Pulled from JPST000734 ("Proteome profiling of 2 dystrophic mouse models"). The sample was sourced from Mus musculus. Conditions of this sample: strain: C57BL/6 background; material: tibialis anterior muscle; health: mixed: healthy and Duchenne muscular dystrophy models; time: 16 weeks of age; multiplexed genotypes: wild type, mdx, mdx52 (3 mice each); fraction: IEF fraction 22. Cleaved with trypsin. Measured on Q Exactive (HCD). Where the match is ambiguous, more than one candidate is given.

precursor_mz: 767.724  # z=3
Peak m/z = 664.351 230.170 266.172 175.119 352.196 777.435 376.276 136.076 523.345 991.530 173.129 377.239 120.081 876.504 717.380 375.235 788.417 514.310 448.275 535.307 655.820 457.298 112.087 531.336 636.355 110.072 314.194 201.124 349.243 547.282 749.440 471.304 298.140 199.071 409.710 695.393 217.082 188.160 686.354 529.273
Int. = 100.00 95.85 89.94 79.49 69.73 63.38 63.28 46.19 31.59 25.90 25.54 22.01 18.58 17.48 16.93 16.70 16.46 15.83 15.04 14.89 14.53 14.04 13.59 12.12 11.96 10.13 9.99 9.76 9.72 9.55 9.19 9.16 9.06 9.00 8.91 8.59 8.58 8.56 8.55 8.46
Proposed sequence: [TMT6plex]-FASEIVDTVYEDGDSIRVG - probable
Elemental formula: C98[13C]4H158N23[15N]O36; Calculated monoisotopic mass: 2300.1375 Da; Share of listed intensity explained: 51%; Bonds covered: 7 of 18; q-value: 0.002; Organism: Mus musculus; Residues whose order the peaks leave open: T8-G19
Fragment assignments: 655.820 y12++, 377.239 b1+ +[TMT6plex]-F, 448.275 b2+ +A, 535.307 b3+ +S, 664.351 b4+ +E, 777.435 b5+ +I, 876.504 b6+ +V, 991.530 b7+ +D, 349.243 a1+, 636.355 a4+, 749.440 a5+, 173.129 int(TV-CO), 199.071 int(SE-H2O), 201.124 int(TV), 217.082 int(SE), 112.087 Imm-R-NH3, 120.081 Imm-F, 136.076 Imm-Y, 230.170 cleaved tag